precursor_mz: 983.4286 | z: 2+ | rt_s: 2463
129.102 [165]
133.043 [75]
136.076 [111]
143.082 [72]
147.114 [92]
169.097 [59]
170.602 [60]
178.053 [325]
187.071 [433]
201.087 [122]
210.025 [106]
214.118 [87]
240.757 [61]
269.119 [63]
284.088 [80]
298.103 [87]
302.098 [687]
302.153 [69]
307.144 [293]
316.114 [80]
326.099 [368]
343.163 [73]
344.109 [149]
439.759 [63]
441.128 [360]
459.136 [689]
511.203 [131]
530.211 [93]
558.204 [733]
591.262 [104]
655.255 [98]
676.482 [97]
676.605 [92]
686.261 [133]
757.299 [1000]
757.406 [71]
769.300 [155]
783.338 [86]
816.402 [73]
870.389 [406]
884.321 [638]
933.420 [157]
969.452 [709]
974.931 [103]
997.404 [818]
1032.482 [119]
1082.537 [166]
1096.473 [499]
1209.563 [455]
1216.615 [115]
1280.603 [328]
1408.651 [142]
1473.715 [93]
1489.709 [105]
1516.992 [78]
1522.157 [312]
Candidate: [Acetyl]-DGEDVQALVIDNGSGM[Oxidation]C[Carbamidomethyl]K, 99%
Modifications: acetylation on the N-terminus, oxidation on M16 and carbamidomethylation on C17 | Formula: C78H128N22O33S2 | Theoretical neutral mass: 1964.8456 Da | Error: -1.5 ppm | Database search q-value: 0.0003
Peak identities:
129.102	y1-18
133.043	immonium C(cam)
147.114	y1
187.071	a2
284.088	internal-GED-18
302.098	internal-GED
307.144	y2
316.114	a3
326.099	b3-18
343.163	internal-DVQ
344.109	b3
441.128	b4-18
459.136	b4
511.203	y4
530.211	a5
558.204	b5
655.255	y6
686.261	b6
757.299	b7
769.300	y7
870.389	b8
884.321	y8
969.452	b9
974.931	precursor-17(2+)
997.404	y9
1032.482	y10-64
1082.537	b10
1096.473	y10
1209.563	y11
1280.603	y12
1408.651	y13
1489.709	y14-18

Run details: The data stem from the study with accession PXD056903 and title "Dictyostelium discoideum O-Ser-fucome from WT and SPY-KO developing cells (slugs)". The analysed material came from Dictyostelium discoideum. Sample details: strain: AX3; genotype: wild type; treatment: immunoprecipitation with anti-O-Ser-fucose antibody; extract: anti-FOS immunoprecipitate. Digestion protease: trypsin. Measured on Q Exactive Plus (HCD).